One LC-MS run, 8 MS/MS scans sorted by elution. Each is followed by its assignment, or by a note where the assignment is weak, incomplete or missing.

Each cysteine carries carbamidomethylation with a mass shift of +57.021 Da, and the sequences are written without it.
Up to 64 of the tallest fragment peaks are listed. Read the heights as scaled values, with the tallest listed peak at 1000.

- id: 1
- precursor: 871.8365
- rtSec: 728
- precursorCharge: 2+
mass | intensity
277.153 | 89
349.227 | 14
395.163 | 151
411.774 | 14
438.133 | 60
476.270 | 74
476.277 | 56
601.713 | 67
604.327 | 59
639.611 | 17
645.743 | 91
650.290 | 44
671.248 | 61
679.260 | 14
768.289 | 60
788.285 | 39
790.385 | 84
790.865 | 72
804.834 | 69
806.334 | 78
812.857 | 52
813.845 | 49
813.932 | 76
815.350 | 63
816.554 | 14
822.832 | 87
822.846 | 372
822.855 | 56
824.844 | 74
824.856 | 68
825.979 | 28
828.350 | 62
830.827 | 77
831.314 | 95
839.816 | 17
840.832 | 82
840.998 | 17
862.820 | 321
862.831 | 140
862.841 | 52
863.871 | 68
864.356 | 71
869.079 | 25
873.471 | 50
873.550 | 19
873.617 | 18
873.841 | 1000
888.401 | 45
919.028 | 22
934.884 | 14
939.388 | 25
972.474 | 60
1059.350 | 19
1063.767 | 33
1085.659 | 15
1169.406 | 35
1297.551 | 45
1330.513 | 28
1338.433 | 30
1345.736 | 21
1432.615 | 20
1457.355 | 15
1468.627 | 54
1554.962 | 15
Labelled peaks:
y4: 476.27
y5: 604.33
y7: 828.35
b3: 395.16
b5: 671.25
y8-H2O: 939.39
y10-NH3^2+: 601.71
b10-H3PO4: 1169.41
parent-H3PO4^2+: 822.85
parent-H2O^2+: 862.83
Proposed sequence: EHQEM(+15.99)DEGS(+79.97)QSLEK, probability 85%; else other, probability 15%

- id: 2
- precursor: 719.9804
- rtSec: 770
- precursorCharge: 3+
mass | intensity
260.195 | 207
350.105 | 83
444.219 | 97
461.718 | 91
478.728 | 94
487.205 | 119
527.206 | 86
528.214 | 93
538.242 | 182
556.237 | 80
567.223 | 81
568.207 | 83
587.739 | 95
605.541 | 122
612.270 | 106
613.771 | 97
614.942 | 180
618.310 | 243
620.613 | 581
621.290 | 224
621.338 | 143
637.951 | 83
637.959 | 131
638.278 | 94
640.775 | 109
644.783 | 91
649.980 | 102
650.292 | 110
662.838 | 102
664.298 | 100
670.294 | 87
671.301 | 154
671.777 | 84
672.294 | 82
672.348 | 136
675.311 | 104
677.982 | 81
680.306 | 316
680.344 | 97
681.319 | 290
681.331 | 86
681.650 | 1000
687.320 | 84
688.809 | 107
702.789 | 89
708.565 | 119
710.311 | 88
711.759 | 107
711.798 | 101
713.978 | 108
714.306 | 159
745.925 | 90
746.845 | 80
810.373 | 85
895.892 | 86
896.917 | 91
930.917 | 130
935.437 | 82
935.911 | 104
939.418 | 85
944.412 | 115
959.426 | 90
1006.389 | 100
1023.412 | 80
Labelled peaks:
y2: 260.20
y5: 618.31
y11^2+: 681.33
y13^2+: 810.37
y15^2+: 895.89
y16^2+: 939.42
y8-H2O^2+: 487.21
y16-NH3^2+: 930.92
b3-H2O: 350.11
b12-H3PO4^2+: 664.30
parent-H3PO4^3+: 687.32
parent-H2O^3+: 713.98
parent-NH3^3+: 714.31
Proposed sequence: LS(+79.97)SGNEENKKEEDNDEIK, probability 80%; else LSS(+79.97)GNEENKKEEDNDEIK, probability 10%

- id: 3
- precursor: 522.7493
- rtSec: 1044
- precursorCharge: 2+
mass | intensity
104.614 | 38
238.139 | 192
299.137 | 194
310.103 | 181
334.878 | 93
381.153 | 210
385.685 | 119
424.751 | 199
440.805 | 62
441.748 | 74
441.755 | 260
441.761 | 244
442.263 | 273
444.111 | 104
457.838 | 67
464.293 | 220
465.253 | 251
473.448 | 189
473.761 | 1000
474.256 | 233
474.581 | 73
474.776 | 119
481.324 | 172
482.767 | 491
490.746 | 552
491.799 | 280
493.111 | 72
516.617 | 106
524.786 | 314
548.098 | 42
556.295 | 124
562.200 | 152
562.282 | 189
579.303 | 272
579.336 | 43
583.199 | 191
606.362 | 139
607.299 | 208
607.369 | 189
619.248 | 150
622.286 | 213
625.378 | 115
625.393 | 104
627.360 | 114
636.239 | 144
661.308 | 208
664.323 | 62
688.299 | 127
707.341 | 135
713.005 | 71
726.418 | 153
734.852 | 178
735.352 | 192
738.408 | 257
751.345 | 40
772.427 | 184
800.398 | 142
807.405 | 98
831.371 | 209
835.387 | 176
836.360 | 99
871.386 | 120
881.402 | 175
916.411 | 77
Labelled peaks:
y7: 831.37
b5: 607.30
b6: 664.32
b7: 751.35
b8-H3PO4: 800.40
a5: 579.30
parent-H3PO4^2+: 473.76
parent-CH4SO^2+: 490.75
Proposed sequence: RGS(+79.97)LLGSM(+15.99)K, probability 85%; else RGSLLGS(+79.97)M(+15.99)K, probability 5%

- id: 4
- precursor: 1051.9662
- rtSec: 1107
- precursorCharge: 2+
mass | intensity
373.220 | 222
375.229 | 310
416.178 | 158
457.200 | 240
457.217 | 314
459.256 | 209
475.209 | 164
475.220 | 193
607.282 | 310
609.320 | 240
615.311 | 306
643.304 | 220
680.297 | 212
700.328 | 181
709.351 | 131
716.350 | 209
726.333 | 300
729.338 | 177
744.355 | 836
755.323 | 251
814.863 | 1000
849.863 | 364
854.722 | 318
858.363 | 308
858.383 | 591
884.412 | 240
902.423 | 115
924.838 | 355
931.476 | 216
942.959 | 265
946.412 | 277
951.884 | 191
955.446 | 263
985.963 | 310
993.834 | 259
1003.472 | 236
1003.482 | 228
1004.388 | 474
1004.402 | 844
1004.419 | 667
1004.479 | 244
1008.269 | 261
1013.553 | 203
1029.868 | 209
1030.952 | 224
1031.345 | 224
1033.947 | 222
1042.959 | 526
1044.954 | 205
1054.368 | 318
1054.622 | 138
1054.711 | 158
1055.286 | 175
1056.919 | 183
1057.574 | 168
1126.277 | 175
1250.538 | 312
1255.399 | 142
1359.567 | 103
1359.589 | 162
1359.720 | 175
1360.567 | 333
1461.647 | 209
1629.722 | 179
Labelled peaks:
y3: 373.22
y13: 1359.59
y13^2+: 680.30
y16^2+: 814.86
y17^2+: 858.38
b5: 475.22
b7: 643.30
b8: 744.36
y17-NH3^2+: 849.86
b5-H2O: 457.20
a7: 615.31
parent-H2O^2+: 1042.96
Proposed sequence: SNVSSPATPTASSSSSTT(+79.97)PTR, probability 20%; else SNVSSPATPTASS(+79.97)SSSTTPTR, probability 15%; else SNVSSPATPTAS(+79.97)SSSSTTPTR, probability 15%; else SNVSSPATPTASSSSS(+79.97)TTPTR, probability 15%; else other, probability 35%

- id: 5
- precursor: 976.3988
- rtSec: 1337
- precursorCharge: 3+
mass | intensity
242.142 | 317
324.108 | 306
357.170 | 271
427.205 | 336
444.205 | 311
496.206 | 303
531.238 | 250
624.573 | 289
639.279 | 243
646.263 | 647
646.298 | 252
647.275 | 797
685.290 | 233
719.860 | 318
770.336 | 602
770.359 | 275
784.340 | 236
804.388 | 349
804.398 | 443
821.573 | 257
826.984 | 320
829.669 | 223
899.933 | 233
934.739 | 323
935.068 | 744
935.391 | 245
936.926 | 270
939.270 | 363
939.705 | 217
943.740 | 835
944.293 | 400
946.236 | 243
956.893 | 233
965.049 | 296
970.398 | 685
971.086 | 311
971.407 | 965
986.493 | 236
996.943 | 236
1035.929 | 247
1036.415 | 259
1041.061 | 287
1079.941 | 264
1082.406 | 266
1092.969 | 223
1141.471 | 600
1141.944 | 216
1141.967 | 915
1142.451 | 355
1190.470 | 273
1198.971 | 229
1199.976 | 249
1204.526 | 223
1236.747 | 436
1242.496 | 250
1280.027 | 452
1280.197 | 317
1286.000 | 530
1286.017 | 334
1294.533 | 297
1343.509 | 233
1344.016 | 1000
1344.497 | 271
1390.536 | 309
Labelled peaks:
y6: 770.34
y10^2+: 647.28
y20^2+: 1141.47
y21^2+: 1198.97
y22^2+: 1242.50
y23^2+: 1286.00
y24^2+: 1343.51
b3: 357.17
b4: 444.21
b5: 531.24
b6: 646.26
y21-NH3^2+: 1190.47
y24-H3PO4^2+: 1294.53
b13-NH3: 1344.50
parent-H3PO4^3+: 943.74
parent-H2O^3+: 970.40
y20^2+ isotope: 1141.97
Proposed sequence: LQDSSDPDTGSEEEGSSRLS(+79.97)PPHS(+79.97)PR, probability 55%; else LQDSSDPDTGSEEEGSS(+79.97)RLSPPHS(+79.97)PR, probability 10%; else LQDSSDPDTGSEEEGS(+79.97)SRLSPPHS(+79.97)PR, probability 5%; else LQDSSDPDTGS(+79.97)EEEGSSRLSPPHS(+79.97)PR, probability 5%; else other, probability 25%

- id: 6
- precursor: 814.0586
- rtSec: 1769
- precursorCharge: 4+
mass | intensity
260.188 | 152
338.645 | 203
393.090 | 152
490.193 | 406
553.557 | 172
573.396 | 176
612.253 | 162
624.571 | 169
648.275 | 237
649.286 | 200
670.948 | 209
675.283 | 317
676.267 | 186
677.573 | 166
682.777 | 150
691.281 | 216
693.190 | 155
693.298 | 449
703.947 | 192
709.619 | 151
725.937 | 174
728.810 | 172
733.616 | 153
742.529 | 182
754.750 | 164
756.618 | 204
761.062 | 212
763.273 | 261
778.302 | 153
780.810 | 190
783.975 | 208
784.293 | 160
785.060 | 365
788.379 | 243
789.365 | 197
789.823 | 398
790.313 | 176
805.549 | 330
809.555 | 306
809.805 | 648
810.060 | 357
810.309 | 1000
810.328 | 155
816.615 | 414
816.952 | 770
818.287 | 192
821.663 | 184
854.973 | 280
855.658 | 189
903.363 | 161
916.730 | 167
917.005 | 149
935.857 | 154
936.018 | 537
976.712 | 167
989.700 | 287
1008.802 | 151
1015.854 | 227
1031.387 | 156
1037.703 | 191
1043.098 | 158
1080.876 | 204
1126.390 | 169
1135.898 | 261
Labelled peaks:
y16^2+: 1015.85
y16^3+: 677.57
y18^3+: 763.27
y19^3+: 816.62
y23^3+: 989.70
y23^4+: 742.53
b6: 693.30
y17-H3PO4^2+: 1031.39
y18-NH3^2+: 1135.90
b5-NH3: 490.19
b6-H2O: 675.28
b6-NH3: 676.27
b7-H2O: 788.38
parent-H2O^4+: 809.56
parent-NH3^4+: 809.81
parent-NH3^4+ isotope: 810.06
parent-NH3^4+ 2nd isotope: 810.31
y19^3+ isotope: 816.95
Proposed sequence: QTGYGWICQECDS(+79.97)S(+79.97)SSKEDENEAERK, probability 20%; else QTGYGWICQECDS(+79.97)SSS(+79.97)KEDENEAERK, probability 15%; else QTGYGWICQECDSS(+79.97)S(+79.97)SKEDENEAERK, probability 15%; else QTGYGWICQECDS(+79.97)SS(+79.97)SKEDENEAERK, probability 15%; else other, probability 35%

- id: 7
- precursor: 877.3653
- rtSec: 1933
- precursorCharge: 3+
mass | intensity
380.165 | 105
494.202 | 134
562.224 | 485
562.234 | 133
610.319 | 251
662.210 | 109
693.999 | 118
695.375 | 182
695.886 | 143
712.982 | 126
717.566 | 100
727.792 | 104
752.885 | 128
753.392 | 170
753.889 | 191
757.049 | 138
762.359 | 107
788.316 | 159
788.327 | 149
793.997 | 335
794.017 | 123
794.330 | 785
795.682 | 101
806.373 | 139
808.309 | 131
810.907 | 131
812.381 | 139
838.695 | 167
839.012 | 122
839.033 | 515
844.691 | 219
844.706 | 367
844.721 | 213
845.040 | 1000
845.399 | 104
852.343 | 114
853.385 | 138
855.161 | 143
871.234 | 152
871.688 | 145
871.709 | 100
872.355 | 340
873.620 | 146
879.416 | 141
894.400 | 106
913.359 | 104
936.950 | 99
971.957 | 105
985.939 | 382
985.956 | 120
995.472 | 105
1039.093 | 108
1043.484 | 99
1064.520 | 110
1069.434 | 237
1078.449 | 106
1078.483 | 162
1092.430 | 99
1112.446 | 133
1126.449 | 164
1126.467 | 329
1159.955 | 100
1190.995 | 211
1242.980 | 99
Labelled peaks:
y7: 853.39
y10^2+: 610.32
y12^2+: 695.38
y13^2+: 752.89
y17^2+: 985.94
y18^2+: 1069.43
y19^2+: 1126.47
y20^3+: 794.00
y17-H3PO4^2+: 936.95
b5-H3PO4: 562.22
b19-H3PO4^2+: 1078.45
parent-H3PO4^3+: 844.71
parent-NH3^3+: 871.69
y13^2+ isotope: 753.39
y13^2+ 2nd isotope: 753.89
y20^3+ isotope: 794.33
parent-H3PO4^3+ isotope: 845.04
Proposed sequence: SYQNS(+79.97)PSS(+79.97)DDGIRPLPEYSTEK, probability 50%; else SYQNS(+79.97)PS(+79.97)SDDGIRPLPEYSTEK, probability 35%; else other, probability 15%

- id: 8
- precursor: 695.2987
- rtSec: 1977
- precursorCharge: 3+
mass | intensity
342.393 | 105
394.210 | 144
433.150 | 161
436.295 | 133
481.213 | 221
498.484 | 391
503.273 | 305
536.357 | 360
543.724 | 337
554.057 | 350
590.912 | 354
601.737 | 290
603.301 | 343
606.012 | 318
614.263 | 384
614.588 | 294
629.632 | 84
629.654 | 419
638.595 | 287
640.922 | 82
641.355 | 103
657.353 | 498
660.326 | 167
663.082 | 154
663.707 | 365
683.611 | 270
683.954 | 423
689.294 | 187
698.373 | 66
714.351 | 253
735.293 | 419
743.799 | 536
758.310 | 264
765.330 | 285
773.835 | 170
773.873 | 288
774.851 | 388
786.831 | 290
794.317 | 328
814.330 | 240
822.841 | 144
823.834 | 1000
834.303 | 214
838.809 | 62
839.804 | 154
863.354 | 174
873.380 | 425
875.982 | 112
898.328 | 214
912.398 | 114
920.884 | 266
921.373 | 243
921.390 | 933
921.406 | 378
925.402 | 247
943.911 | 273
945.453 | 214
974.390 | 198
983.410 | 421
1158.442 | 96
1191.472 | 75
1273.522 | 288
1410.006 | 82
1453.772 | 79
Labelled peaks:
y4: 503.27
y6: 657.35
y10^2+: 601.74
y12^2+: 743.80
y13^2+: 794.32
y14^2+: 822.84
y16^2+: 920.88
y16^3+: 614.26
y12-NH3^2+: 735.29
y14-H3PO4^2+: 773.84
y14-NH3^2+: 814.33
y15-H2O^2+: 863.35
b15-NH3^2+: 839.80
parent-H2O^3+: 689.29
Proposed sequence: ENPVGTFHCSMS(+79.97)PGNLEK, probability 75%; else ENPVGTFHCS(+79.97)MSPGNLEK, probability 10%

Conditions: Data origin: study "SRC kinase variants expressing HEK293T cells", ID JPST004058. This sample is of Homo sapiens origin. HEK293T cells expressing GFP-fused SRC kinase domain variants were compared with GFP-only control cells. Phosphopeptides were enriched and analysed by phosphoproteomics to study the effects of the variants. Conditions of this sample: strain: HEK293T; material: cell lysate; extract: TiO2 phosphopeptide enrichment; genotype: GFP only (control). Proteins were digested with trypsin.